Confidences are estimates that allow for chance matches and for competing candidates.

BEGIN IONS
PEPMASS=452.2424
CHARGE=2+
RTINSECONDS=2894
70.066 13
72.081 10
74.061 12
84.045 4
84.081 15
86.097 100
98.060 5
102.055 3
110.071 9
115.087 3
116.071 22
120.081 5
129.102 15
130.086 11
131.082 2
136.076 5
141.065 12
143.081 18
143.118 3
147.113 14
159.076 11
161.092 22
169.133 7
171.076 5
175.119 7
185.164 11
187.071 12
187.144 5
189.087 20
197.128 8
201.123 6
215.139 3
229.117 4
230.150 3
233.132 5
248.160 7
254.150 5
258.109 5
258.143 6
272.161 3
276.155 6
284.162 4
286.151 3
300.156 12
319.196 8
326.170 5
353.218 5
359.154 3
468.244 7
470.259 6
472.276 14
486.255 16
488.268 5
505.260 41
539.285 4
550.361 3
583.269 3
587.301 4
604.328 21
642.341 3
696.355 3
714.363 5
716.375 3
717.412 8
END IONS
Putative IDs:
#1 ADLVGEATK (99%)
Modified residues: none
Molecular formula: C38H66N10O15
Matched intensity: 53%
Cleavages seen: 6 of 8
Protein: Arginase (CAR1, P00812)
Position in protein: 92-100
Species: Saccharomyces cerevisiae
Precursor neutral mass: 902.470 Da
Residues the ladder does not order: A1-D2, G5-E6
Annotated peaks: y1 147.113, y2 248.160, y3 319.196, y5 505.260, y6 604.328, y7 717.412, b2 187.071, b3 300.156, y1-H2O 129.102, y1-NH3 130.086, y2-H2O 230.150, y6-NH3 587.301, a2 159.076, a3 272.161, int(DL-CO) 201.123, int(DL) 229.117, int(GEA) 258.109, int(GEAT) 359.154, immonium V 72.081, immonium T 74.061, immonium E-H2O 84.045, immonium K-NH3 84.081, immonium L/I 86.097, immonium E 102.055

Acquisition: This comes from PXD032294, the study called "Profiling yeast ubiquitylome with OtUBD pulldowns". The specimen is from Saccharomyces cerevisiae. Conditions of this sample: material: whole cell lysate, affinity pulldown eluate; medium: YPD; time: mid-exponential phase. For digestion, trypsin was used. Acquisition instrument: Q Exactive.